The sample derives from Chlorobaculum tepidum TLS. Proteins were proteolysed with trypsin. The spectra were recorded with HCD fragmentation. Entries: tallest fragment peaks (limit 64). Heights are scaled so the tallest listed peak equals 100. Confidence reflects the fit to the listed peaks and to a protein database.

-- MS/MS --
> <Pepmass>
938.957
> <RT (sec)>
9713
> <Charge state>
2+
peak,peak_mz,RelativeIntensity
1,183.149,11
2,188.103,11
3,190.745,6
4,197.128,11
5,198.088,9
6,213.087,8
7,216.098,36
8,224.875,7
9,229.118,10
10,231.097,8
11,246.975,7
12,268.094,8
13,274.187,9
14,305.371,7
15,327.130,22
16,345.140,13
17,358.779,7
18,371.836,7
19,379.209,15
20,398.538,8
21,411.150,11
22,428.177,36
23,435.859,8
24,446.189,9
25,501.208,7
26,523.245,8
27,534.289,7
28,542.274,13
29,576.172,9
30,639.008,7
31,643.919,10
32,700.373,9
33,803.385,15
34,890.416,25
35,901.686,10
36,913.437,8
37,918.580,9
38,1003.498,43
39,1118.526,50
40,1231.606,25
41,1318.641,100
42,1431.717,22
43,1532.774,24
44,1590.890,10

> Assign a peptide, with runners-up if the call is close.
- NTETISLDISNFYFGR (confidence 99%)

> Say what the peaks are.
188.103: a2 | 198.088: b2-H2O | 213.087: TE-H2O internal | 216.098: b2 | 229.118: LD internal | 231.097: TE internal | 327.130: b3-H2O | 345.140: b3 | 379.209: y3 | 428.177: b4-H2O | 446.189: b4 | 542.274: y4 | 803.385: y6 | 890.416: y7 | 1003.498: y8 | 1118.526: y9 | 1231.606: y10 | 1318.641: y11 | 1431.717: y12 | 1532.774: y13

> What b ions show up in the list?
b2, b3 and b4.

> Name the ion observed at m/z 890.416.
m/z 890.416: y7, the last 7 residues (SNFYFGR), charge 1+.

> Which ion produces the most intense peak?
The ion y11 accounts for m/z 1318.641: the last 11 residues (SLDISNFYFGR), charge 1+.

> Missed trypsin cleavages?
There are none.